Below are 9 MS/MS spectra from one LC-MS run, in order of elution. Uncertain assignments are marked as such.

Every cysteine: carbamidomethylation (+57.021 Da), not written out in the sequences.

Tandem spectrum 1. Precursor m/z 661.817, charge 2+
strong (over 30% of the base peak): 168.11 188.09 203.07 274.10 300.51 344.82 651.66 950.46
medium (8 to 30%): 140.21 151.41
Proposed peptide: SDAVEAMESQKK
Confidence: fairly confident, 90%
Calculated mass: 1321.6184 Da | Bonds covered: 3 of 11
Marked peaks:
y8	950.46
b3	274.10
b2	203.07

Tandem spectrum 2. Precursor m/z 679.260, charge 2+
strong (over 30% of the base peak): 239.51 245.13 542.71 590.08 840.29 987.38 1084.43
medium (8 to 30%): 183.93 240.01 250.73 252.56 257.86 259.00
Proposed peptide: GDTPFCSEECR
Confidence: fairly confident, 90%
Calculated mass: 1356.5075 Da | Bonds covered: 3 of 10
Marked peaks:
y8^2	542.71
y6	840.29
y7	987.38
y8	1084.43
internal PF	245.13

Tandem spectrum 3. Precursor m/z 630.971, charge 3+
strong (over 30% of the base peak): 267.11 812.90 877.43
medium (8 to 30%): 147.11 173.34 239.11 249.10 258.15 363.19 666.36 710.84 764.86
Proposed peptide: HEWEQYREGVTLSEK
Confidence: fairly confident, 90%
Calculated mass: 1889.8908 Da | Bonds covered: 4 of 14
Marked peaks:
y13^2	812.90
b2	267.11
y14^2	877.43
b12^2	764.86
b2-H2O	249.10
y1	147.11
a2	239.11
y3	363.19
y2-H2O	258.15

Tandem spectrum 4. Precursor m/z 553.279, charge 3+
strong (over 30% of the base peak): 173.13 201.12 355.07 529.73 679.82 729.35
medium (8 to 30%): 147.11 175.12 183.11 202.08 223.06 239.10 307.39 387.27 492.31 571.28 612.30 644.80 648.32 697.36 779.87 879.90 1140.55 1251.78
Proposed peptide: VTVAM(ox)GTDHDLDLVR
Confidence: fairly confident, 90%
Calculated mass: 1656.8141 Da | Bonds covered: 6 of 14
Marked peaks:
y12^2	679.82
a2	173.13
y13^2	729.35
b2	201.12
y13-CH4SO^2	697.36
y10	1140.55
y14^2	779.87
y1	175.12
y3	387.27
b2-H2O	183.11

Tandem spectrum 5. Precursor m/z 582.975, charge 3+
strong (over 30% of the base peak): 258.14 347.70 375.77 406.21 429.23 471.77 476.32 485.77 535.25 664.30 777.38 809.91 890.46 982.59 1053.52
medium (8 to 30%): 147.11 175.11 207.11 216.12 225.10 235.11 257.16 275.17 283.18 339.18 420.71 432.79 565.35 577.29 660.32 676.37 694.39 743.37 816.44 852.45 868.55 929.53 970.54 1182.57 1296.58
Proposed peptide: KVLSHEYLIEEMQK
Confidence: confident, 99%
Calculated mass: 1745.9022 Da | Bonds covered: 11 of 13
Marked peaks:
y6	777.38
b7^2	429.23
y7	890.46
y5	664.30
b6^2	347.70
b8^2	485.77
y8	1053.52
y2-NH3	258.14
y13^2	809.91
y4	535.25
y3	406.21
b6	694.39
b8	970.54
b5	565.35
b7-NH3^2	420.71
y10^2	660.32
b6-NH3^2	339.18
internal SH	225.10
y9	1182.57
y2	275.17
precursor-NH3^3	577.29
y2-H2O	257.16
b5^2	283.18
y1	147.11

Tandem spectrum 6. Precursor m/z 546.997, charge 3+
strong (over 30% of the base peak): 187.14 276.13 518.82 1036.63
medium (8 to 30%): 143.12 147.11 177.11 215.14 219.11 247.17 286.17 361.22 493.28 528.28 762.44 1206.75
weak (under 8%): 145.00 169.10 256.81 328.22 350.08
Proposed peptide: TLAFGIPAIMHVLKK
Confidence: fairly confident, 90%
Calculated mass: 1637.9691 Da | Bonds covered: 5 of 14
Marked peaks:
a2	187.14
y9^2	518.82
y9	1036.63
internal AFG	276.13
b2	215.14
internal AF	219.11
y11	1206.75
y1	147.11
b3	286.17
internal PA	169.10

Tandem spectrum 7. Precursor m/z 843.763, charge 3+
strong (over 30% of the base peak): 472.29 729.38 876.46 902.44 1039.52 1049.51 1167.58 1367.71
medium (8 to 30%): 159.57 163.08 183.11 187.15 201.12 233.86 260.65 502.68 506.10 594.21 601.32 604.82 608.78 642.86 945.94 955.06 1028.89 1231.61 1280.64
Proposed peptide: TIRAEEAMFISLQYFQEPISR
Confidence: fairly confident, 90%
Calculated mass: 2528.2733 Da | Bonds covered: 9 of 20
Marked peaks:
y8	1039.52
b9	1049.51
b8	902.44
y7	876.46
y4	472.29
y9	1167.58
y11	1367.71
y6	729.38
b11-H2O	1231.61
y5	601.32
internal IS-H2O	183.11
a2	187.15
internal IS	201.12

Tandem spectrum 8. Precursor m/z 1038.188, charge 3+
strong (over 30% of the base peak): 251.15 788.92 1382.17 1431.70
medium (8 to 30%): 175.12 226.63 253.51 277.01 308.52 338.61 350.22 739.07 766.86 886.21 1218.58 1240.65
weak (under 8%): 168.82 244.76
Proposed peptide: LHVTNLDQGVTNEDIRELFSEIGEVER
Confidence: tentative, 60%
Close rivals: something unlisted, tentative, 40%
Marked peaks:
y24^2	1382.17
y25^2	1431.70
b2	251.15
y13^2	788.92
b3	350.22
y1	175.12

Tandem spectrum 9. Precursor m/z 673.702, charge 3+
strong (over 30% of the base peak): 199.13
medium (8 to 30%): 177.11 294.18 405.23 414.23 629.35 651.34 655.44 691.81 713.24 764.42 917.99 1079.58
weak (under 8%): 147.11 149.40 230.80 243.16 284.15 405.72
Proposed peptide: LAVHAHPTLSEVLDELFK
Confidence: fairly confident, 90%
Calculated mass: 2018.0837 Da | Bonds covered: 8 of 17
Marked peaks:
y5	651.34
y6	764.42
b6	629.35
b8-H2O^2	405.23
y9	1079.58
y16^2	917.99
y2	294.18
b8^2	414.23
y1	147.11

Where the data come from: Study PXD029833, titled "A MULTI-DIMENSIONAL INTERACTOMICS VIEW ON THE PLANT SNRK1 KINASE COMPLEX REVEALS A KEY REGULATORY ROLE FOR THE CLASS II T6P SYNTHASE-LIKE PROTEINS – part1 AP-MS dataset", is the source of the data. The sample was prepared from Arabidopsis thaliana. The sample was digested using trypsin.